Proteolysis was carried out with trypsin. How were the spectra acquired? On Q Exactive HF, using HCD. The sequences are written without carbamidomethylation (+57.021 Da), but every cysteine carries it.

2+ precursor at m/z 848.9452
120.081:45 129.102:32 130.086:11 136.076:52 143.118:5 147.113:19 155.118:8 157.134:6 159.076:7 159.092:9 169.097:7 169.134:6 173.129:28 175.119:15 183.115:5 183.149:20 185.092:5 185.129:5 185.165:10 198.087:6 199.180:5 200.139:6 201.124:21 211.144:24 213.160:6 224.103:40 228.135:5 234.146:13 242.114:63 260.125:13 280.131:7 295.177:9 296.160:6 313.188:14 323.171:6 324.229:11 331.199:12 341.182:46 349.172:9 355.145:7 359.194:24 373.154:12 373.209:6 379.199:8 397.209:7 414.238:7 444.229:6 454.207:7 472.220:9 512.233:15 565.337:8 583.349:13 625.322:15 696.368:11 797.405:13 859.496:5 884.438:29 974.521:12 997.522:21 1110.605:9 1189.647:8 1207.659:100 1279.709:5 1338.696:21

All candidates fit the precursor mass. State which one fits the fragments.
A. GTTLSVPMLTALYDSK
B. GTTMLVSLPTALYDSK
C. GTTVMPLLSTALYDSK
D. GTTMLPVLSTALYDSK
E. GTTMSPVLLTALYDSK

C: GTTVMPLLSTALYDSK. b and y ions matched in the spectrum: 10 for A, 9 for B, 14 for C, 11 for D and 9 for E.

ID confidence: confident, 99%
Fragment assignments: 1207.659 y11, 242.114 b3-H2O, 136.076 imm Y, 341.182 b4-H2O, 129.102 y1-H2O, 884.438 y8, 173.129 int. TV-CO, 211.144 int. PL, 359.194 b4, 1338.696 y12, 201.124 int. TV, 997.522 y9, 183.149 int. PL-CO, 147.113 y1, 625.322 y5, 512.233 y4, 797.405 y7, 260.125 b3, 234.146 y2, 583.349 int. PLLSTA, 331.199 a4, 324.229 int. PLL, 130.086 y1-NH3, 1110.605 y10, 472.220 b5-H2O, 349.172 y3, 1189.647 y11-H2O, 159.076 b2, 373.209 int. LSTA, 157.134 int. AL-CO, 185.129 int. AL, 183.115 int. TV-H2O